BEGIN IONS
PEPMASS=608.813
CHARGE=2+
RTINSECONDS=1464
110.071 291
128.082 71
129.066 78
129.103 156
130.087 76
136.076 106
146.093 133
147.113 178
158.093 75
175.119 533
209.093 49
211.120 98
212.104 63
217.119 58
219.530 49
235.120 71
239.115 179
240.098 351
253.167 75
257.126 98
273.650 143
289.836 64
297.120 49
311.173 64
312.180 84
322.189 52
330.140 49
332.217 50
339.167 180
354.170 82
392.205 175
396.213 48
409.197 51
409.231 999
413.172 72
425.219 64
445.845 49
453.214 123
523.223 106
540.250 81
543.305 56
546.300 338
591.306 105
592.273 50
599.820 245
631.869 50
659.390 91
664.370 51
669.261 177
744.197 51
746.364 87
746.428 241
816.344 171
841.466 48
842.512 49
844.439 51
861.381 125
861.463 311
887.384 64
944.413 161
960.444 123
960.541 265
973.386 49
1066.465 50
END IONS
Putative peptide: QQVDSLHPHR
How sure: 99%
Chemical formula: C51H81N19O16
Theoretical neutral mass: 1215.6109 Da
Intensity explained: 47%
Organism: Homo sapiens
Residues the ladder does not order: V3-S5
Fragment matches: y3 at 409.231, y1 at 175.119, b2-17 at 240.098, y4 at 546.300, imm H at 110.071, p-18(2+) at 599.820, b3-17 at 339.167, b2-18 at 239.115, y3-17 at 392.205, b4-18 at 453.214, b2 at 257.126, y5 at 659.390, y2 at 312.180, b5-18 at 540.250, y1-17 at 158.093, int. HP at 235.120

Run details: The sample was prepared from Homo sapiens. Conditions of this sample: clinical group: histologically normal; time: adult; material: adrenal gland; extract: SDS-PAGE gel protein fractionation; method: gel fractionation, LTQ Orbitrap Elite; fraction: 14. Peptide fragmentation: HCD.